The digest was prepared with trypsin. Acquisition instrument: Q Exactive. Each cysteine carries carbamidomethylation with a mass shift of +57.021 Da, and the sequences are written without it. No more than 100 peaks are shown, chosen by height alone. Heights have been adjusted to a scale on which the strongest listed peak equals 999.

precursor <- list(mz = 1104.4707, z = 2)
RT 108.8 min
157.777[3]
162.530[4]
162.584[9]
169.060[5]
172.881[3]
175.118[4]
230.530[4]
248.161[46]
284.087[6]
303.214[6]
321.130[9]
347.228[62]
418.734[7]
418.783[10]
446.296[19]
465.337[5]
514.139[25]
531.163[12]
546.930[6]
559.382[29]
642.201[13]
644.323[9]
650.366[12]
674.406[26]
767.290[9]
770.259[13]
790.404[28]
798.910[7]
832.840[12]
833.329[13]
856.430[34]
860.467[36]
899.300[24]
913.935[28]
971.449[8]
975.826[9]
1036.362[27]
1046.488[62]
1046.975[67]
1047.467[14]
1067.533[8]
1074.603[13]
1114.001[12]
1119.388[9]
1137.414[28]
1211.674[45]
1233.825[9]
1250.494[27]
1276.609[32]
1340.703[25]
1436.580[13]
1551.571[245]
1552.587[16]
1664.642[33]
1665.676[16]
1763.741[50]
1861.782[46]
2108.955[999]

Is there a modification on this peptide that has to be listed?
Reportable modification: yes; acetylation on the N-terminus and phosphorylation on S1.

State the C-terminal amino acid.
Lysine, symbol K.

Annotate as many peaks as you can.
y(2) +TK at 248.161, y(3) +V at 347.228, y(4) +V at 446.296, y(5) +L at 559.382, y(6) +D at 674.406, y(8) +AD at 860.467, y(10) +TI at 1074.603, y(11) +H at 1211.674, y(12) +E at 1340.703, y(14)^2 +QQ at 798.910, y(15)^2 +D at 856.430, y(16)^2 +D at 913.935, y(17)^2 +D at 971.449, y(14)-17^2 at 790.404, b(2)-98 at 169.060, b(3)-98 at 284.087, b(5)-98 at 514.139, b(6)-98 at 642.201, b(7)-98 at 770.259, b(8)-98 at 899.300, b(9)-98 at 1036.362, b(10)-98 at 1137.414, b(11)-98 at 1250.494, b(14)-98 at 1551.571, b(15)-98 at 1664.642, b(15)-98^2 at 832.840, b(16)-98 at 1763.741, b(14)-98 13C at 1552.587

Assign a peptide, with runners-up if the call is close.
[Acetyl]-S[Phospho]GDDDQQEHTIADDLVVTK, confident

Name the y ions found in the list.
y2, y3, y4, y5, y6, y8, y10, y11, y12, y14, y15, y16 and y17.

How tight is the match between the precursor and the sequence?
The calculated m/z equals 1104.4706; accordingly, the error equals +0.1 ppm.